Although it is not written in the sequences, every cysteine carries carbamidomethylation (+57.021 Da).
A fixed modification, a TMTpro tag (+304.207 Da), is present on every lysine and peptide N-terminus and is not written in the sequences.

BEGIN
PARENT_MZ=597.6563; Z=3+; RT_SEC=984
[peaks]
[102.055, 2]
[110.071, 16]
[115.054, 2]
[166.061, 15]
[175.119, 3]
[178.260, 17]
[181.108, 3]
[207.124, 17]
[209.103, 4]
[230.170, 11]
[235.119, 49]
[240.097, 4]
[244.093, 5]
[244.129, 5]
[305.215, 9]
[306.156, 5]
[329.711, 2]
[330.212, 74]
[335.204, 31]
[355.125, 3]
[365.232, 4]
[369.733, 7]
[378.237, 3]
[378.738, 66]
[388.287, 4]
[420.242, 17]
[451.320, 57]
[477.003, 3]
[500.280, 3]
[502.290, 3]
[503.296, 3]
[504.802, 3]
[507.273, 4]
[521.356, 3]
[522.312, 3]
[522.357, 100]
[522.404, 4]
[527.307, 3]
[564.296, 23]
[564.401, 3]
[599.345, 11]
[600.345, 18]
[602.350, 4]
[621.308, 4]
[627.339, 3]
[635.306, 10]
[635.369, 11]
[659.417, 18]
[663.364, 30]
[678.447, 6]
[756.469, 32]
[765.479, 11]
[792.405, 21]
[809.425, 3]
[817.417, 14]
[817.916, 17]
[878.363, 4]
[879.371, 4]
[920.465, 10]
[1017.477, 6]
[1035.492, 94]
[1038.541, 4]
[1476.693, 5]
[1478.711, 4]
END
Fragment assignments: y1 451.320, y2 522.357, y3 659.417, y3^2 330.212, y4 756.469, y4^2 378.738, y6^2 500.280, b1 420.242, b2 507.273, b3 564.296, b4 663.364, b5 792.405, b6 920.465, b7 1035.492, b9^2 635.306, b7-18 1017.477, a4 635.369, HA-28 internal 181.108, PH-28 internal 207.124, HA internal 209.103, PH internal 235.119, QD internal 244.093, SGV internal 244.129, PHA internal 306.156, immonium E 102.055, immonium H 110.071, intact tag 305.215
Proposed peptides:
  DSGVEQDPHAK: 0.99
Modifications: only the fixed ones
Elemental formula: C64[13C]14H125N17[15N]4O26
Precursor mass error: +0.8 ppm
Cleavages seen: 10 of 10
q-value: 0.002
Protein: Thioredoxin domain-containing protein 5 (Txndc5, Q91W90)
Protein positions: 39-49
Organism: Mus musculus
Neutral mass: 1789.947 Da
Peptide ends: one end was not made by the enzyme

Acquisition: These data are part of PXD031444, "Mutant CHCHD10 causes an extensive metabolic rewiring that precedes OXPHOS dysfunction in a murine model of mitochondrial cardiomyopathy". The sample derives from Mus musculus. Conditions of this sample: material: heart. The proteins were cleaved with trypsin. Run on Orbitrap Fusion Lumos, fragmented with HCD.